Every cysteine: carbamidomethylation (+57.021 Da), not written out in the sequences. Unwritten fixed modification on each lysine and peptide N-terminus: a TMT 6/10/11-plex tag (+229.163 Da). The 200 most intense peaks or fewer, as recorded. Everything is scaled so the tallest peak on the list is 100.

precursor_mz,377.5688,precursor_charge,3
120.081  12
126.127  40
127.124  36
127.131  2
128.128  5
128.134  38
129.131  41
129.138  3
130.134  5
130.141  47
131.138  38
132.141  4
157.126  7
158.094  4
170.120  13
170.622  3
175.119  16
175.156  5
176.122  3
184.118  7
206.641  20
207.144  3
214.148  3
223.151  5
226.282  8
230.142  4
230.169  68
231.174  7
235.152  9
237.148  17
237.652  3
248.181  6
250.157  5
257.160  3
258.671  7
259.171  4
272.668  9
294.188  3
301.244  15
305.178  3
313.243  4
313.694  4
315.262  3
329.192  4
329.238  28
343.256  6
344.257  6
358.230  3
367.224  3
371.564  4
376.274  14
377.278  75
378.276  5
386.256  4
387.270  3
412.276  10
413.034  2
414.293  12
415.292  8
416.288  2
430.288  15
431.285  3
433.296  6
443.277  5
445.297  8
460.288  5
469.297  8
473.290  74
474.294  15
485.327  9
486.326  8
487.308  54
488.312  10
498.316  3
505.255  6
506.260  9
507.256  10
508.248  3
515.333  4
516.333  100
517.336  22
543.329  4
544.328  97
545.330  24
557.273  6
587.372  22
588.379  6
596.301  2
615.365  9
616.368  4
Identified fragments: 516.333 y3, 544.328 b4, 230.169 cleaved tag, 487.308 b3, 130.141 reporter, 129.131 reporter, 126.127 reporter, 128.134 reporter, 131.138 reporter, 127.124 reporter, 329.238 b1, 545.330 b4 M+1, 517.336 y3 M+1, 587.372 y4, 430.288 b2, 301.244 a1, 412.276 b2-18, 488.312 b3 M+1, 615.365 b5, 469.297 b3-18, 445.297 y2, 231.174 cleaved tag M+1, 258.671 y3^2+, 588.379 y4 M+1, 128.128 reporter, 130.134 reporter, 223.151 y2^2+, 250.157 y3-17^2+, 313.694 y5-18^2+, 259.171 y3^2+ M+1, 616.368 b5 M+1, 132.141 reporter M+1, 371.564 parent-18^3+, 214.148 y2-18^2+, 294.188 y4^2+, 498.316 y3-18, 129.138 reporter, 127.131 reporter
Likeliest peptide: VTGGAAS(-h2o)K
How sure: 0.90
Alternatives: n/a
Mods: dehydration on S7 | Source protein: Large ribosomal subunit protein uL29 (RPL35, P42766) | Location: 36-43 | Protein's organism: Homo sapiens | Measured neutral mass: 1129.685 Da | Order not shown by the fragments: S7-K8

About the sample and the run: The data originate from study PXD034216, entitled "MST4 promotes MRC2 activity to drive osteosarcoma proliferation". Organism(s): Homo sapiens. Cell pellets lysed in SDT buffer, FASP trypsin digestion, TMT 6-plex labelling, high-pH reverse-phase fractionation, nanoLC C18 separation, Orbitrap data-dependent top10 HCD acquisition in positive mode. Sample details: strain: SaOS-2; material: osteosarcoma cells; tmt mix: MST4 overexpression and empty vector control, three replicates each. Peptides were generated by digestion with trypsin. Mass spectrometer Orbitrap Fusion, fragmentation HCD.